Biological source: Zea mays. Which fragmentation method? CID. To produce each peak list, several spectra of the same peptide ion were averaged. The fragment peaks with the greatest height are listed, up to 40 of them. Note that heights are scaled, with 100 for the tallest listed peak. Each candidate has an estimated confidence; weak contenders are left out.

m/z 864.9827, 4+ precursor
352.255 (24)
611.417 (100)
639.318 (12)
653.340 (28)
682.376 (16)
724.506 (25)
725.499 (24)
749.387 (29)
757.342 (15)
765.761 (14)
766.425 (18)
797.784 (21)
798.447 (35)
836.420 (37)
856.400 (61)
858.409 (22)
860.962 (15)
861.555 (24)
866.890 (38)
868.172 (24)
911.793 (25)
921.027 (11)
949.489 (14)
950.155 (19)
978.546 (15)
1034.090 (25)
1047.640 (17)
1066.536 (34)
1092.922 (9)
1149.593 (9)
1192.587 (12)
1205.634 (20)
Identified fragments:
611.417: y5
724.506: y6 +I
861.555: y7 +H
1047.640: y8 +W
1034.090: y17 2+
797.784: y20 3+ +PNI
757.342: b6
856.400: b7 +V
1066.536: b9 +PI
639.318: b11 2+ +PN
1205.634: b21 2+
911.793: b23 3+ +WH
949.489: b24 3+ +I
Call: LAQFC(+57.02)HVPIPNIINLHDVTNIWHIPLLLR
Assignment confidence: strong, 90%
PTMs: carbamidomethylation on C5 | Molecular formula: C162H254N44O38S | Theoretical neutral mass: 3455.9016 Da | Share of listed intensity explained: 49% | Cleavages seen: 9 of 28 | Order taken from the database: L1-H6, P8-I9, P10-N11, I13-I21, P25-R29